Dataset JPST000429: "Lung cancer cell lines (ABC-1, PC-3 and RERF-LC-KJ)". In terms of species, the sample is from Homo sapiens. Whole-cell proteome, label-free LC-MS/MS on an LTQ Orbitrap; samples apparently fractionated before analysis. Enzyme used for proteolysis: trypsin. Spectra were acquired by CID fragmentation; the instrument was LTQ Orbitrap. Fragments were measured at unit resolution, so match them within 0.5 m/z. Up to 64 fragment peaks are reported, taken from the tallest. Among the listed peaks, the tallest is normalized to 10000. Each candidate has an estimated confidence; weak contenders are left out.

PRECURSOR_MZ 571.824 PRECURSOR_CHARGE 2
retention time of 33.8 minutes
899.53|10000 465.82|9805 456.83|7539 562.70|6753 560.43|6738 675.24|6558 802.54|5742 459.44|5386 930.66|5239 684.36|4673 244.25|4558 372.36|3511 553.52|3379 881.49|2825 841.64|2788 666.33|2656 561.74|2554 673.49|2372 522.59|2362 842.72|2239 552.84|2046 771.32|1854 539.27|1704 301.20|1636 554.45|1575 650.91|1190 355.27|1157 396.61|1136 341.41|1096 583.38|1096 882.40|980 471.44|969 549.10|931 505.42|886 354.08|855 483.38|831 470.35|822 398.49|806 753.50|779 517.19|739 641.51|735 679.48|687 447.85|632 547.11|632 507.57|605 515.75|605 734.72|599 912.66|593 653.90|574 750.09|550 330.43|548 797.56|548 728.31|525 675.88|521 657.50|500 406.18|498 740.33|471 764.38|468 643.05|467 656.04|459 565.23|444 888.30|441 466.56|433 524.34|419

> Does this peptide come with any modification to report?
Nope.

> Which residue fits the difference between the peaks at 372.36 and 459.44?
The interval measures 87.08 and matches serine (S), residue mass 87.03.

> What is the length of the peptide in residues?
Length: 10 residues.

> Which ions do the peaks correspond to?
244.25 = y(2) +PK; 372.36 = y(3) +K; 459.44 = y(4) +S; 771.32 = b(7); 899.53 = b(8) +K; 355.27 = y(3)-17; 666.33 = b(6)-18; 753.50 = b(7)-18; 881.49 = b(8)-18; 684.36 = y(6) or b(6); 562.70 = prec-18(2+); 882.40 = b(8)-18 13C

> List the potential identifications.
LSEEPKSKPK 99%

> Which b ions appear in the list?
b7 and b8.

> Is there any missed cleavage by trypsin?
n = 1; after K6.

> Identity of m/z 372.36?
You are looking at y(3) at m/z 372.36, which corresponds to the last 3 residues (KPK), charge 1+.